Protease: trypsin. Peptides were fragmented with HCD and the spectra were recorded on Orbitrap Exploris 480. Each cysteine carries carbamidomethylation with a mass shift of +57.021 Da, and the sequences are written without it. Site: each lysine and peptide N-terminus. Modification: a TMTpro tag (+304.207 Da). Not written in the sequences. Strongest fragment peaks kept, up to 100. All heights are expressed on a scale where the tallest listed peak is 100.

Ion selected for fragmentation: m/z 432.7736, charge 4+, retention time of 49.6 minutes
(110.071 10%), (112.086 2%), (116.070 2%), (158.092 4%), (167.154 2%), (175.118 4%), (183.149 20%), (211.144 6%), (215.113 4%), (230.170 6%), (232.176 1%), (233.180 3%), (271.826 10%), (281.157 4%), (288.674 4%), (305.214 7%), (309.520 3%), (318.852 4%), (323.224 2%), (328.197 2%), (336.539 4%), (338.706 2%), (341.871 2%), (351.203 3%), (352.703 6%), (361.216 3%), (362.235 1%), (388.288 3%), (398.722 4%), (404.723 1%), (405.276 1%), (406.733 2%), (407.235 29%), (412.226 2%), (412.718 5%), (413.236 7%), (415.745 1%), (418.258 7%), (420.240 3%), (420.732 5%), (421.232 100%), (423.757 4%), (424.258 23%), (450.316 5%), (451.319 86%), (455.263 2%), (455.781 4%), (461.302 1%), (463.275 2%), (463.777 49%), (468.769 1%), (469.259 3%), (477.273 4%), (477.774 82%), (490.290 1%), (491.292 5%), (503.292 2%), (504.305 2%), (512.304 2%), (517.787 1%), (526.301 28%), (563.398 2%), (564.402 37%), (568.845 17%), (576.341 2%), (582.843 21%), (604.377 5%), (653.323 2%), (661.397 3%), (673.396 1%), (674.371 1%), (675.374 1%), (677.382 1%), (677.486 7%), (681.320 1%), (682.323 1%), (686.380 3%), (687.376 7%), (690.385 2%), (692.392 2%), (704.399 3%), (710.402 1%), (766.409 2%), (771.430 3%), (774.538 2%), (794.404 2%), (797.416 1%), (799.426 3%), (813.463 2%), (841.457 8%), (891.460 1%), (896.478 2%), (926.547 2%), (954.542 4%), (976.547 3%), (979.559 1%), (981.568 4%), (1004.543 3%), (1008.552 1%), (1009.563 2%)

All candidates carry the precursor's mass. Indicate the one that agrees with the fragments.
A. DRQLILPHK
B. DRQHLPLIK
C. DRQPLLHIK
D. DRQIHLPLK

DRQHLPLIK, listed as B.

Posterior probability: 99%
Fragment annotation: immonium H 110.071; immonium R-NH3 112.086; internal LP-CO 183.149; internal LP 211.144; b4+++ 281.157; b2++ 288.674; tag ion 305.214; b5+++ 318.852; b6+++ 351.203; b3++ 352.703; b4-H2O++ 412.226; b4-NH3++ 412.718; b1 420.240; b4++ 421.232; y1 451.319; b5-H2O++ 468.769; b5-NH3++ 469.259; b5++ 477.774; b6-NH3++ 517.787; b6++ 526.301; y2 564.402; b2 576.341; b7++ 582.843; y3 677.486; b3-NH3 687.376; b3 704.399; y4 774.538; a4 813.463; b4 841.457; a5 926.547; b5 954.542